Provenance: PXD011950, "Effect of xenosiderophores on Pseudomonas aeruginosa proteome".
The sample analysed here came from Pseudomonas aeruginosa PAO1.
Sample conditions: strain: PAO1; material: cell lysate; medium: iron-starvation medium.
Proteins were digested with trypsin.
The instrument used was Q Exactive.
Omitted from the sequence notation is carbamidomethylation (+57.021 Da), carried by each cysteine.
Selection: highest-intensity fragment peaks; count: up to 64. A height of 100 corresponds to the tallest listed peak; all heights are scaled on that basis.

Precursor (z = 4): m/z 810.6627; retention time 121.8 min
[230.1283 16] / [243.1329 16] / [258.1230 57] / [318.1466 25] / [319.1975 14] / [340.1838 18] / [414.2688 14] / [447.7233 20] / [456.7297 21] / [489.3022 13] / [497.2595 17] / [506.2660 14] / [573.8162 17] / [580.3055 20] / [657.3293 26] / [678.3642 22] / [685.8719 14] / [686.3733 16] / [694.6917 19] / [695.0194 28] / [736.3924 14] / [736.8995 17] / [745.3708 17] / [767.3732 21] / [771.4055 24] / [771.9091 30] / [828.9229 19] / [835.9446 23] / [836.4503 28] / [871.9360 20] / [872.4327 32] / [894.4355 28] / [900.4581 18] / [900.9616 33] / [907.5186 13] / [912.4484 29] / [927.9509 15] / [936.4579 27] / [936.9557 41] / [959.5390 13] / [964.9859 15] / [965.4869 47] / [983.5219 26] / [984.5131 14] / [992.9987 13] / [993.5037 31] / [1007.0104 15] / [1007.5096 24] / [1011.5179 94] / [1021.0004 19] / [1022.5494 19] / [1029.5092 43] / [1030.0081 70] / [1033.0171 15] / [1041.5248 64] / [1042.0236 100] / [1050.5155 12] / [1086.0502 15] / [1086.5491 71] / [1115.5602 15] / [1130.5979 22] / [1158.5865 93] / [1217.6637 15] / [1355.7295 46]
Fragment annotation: y3 = 319.1975 | y5 = 489.3022 | y9 = 907.5186 | y10 = 1022.5494 | y11++ = 580.3055 | y13 = 1355.7295 | y13++ = 678.3642 | y15++ = 771.4055 | y17++ = 871.9360 | y18++ = 936.4579 | y19++ = 992.9987 | y20++ = 1041.5248 | y20+++ = 694.6917 | b6 = 657.3293 | b9 = 912.4484 | b9++ = 456.7297 | b10 = 1011.5179 | b10++ = 506.2660 | b11 = 1158.5865 | y4-H2O = 414.2688 | y18-NH3++ = 927.9509 | y20-NH3++ = 1033.0171 | b9-H2O = 894.4355 | b9-H2O++ = 447.7233 | b10-H2O = 993.5037 | b10-H2O++ = 497.2595 | a10 = 983.5219 | a11 = 1130.5979 | int. LE = 243.1329 | int. PLE = 340.1838 | y15++ iso1 = 771.9091 | y17++ iso1 = 872.4327 | y18++ iso1 = 936.9557 | y20++ iso1 = 1042.0236
Candidate sequences:
  SGLDRQPGTVFPLESNGEPVHDFASLGLTAK (prob. 0.90)
Modified residues: none; Theoretical neutral mass: 3238.6259 Da; Error: -1.3 ppm; Matched intensity: 57%; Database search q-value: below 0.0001; Protein's organism: Pseudomonas aeruginosa; Measured neutral mass: 3238.622 Da; Order taken from the database: S1-Q6, P7-T9, S15-N16, G17-E18, P19-V20, F23-L26, G27-L28, T29-K31